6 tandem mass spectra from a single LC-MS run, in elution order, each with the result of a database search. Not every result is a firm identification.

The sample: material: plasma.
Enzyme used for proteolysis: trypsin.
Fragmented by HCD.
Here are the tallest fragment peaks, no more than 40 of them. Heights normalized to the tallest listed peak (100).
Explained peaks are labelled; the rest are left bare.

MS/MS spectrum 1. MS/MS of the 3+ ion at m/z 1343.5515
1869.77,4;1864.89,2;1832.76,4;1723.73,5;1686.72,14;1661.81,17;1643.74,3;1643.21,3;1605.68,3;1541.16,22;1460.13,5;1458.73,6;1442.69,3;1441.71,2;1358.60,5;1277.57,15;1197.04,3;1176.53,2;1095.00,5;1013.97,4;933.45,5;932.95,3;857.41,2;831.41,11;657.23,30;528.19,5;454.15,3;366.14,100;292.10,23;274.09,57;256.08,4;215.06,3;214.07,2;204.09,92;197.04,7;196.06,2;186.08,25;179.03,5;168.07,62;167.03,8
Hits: no confident match
Measured neutral mass: 4027.633 Da

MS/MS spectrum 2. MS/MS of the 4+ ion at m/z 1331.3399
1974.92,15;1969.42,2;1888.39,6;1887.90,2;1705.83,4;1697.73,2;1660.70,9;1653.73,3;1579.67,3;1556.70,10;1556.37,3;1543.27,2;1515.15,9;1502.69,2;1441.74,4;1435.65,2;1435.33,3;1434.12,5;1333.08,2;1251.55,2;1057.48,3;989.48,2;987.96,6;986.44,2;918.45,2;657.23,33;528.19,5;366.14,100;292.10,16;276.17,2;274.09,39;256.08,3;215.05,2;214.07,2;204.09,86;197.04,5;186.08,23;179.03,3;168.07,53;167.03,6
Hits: none found
Measured neutral mass: 5321.330 Da

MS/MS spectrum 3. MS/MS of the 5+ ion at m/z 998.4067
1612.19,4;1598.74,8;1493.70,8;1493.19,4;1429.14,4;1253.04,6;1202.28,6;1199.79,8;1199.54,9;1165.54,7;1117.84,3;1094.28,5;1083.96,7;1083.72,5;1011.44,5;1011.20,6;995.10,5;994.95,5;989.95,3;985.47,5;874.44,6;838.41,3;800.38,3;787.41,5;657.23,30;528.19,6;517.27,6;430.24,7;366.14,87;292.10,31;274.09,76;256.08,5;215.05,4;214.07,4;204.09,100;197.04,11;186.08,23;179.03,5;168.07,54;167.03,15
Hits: unknown
Measured neutral mass: 4986.997 Da

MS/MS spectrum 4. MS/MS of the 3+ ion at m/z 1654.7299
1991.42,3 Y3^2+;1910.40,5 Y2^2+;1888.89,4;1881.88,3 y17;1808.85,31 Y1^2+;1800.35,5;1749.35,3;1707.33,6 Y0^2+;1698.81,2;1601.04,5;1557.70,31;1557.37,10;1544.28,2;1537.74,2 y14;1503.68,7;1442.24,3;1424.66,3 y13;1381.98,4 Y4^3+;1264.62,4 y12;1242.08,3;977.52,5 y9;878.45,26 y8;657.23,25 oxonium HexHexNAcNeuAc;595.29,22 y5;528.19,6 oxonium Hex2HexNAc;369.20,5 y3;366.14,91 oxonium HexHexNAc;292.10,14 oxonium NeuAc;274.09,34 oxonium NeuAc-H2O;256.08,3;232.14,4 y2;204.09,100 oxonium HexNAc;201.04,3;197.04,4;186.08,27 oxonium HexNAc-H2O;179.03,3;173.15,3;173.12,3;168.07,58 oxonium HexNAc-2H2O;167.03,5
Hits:
1) SLGNVNFTVSAEALESQELC[Carbamidomethyl]GTEVPSVPEHGR, glycosylated (about 1549 Da of glycan, composition uncertain) (probable)
Measured neutral mass: 4961.168 Da

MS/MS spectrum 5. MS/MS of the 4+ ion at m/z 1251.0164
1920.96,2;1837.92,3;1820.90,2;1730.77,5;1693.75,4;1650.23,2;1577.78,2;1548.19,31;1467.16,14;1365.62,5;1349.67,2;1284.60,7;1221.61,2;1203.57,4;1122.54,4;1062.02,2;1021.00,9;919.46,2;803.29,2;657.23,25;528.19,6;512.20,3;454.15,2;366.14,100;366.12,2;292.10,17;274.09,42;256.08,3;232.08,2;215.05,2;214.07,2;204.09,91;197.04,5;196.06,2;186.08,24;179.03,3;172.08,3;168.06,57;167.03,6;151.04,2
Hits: unknown
Measured neutral mass: 5000.036 Da

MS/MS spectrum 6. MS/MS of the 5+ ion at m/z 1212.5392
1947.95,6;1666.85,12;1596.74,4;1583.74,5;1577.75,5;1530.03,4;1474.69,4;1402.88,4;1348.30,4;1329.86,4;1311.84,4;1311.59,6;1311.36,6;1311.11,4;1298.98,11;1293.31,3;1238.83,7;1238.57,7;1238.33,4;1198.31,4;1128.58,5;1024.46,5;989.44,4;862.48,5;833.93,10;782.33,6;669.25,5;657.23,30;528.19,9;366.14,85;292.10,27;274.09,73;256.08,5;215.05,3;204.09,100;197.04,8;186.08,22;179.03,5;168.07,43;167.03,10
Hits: no reliable match
Measured neutral mass: 6057.660 Da